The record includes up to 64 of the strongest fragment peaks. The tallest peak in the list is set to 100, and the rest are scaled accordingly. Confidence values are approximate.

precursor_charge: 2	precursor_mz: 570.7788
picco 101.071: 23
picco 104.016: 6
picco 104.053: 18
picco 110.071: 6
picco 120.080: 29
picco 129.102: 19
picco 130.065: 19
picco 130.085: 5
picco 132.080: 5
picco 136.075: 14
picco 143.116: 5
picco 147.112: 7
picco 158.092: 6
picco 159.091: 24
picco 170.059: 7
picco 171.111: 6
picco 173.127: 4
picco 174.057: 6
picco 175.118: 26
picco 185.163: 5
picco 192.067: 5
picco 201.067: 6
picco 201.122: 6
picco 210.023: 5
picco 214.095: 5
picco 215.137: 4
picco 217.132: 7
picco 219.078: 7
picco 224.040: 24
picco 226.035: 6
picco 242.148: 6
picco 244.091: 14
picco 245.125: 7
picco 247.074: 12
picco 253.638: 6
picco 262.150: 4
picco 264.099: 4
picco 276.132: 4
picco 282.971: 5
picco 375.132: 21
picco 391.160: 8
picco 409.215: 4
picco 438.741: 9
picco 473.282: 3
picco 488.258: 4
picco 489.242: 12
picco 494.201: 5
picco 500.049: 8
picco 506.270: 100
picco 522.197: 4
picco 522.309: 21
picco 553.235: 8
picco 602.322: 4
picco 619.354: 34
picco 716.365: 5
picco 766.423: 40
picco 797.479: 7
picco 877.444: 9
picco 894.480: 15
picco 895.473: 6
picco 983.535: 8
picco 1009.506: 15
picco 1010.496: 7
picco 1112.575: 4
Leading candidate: MDQFLPFSR
Posterior probability: 99%
Runners-up: none found
Modified residues: none | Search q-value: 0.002 | Observed mass: 1139.543 Da | Residues the ladder does not order: none
Fragment assignments: immonium Q (101.07); immonium M (104.05); immonium F (120.08); y1-NH3 (158.09); y1 (175.12); a2 (219.08); int. DQ (244.09); y2-NH3 (245.13); b2 (247.07); y4^2 (253.64); y2 (262.15); int. QF (276.13); b3 (375.13); int. DQF (391.16); y3 (409.22); y7-H2O^2 (438.74); y4-H2O (488.26); y4-NH3 (489.24); a4 (494.20); y4 (506.27); b4 (522.20); y5-NH3 (602.32); y5 (619.35); y6 (766.42); y7 (894.48); y8 (1009.51)

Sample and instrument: The digestion used trypsin. Instrument: Q Exactive HF.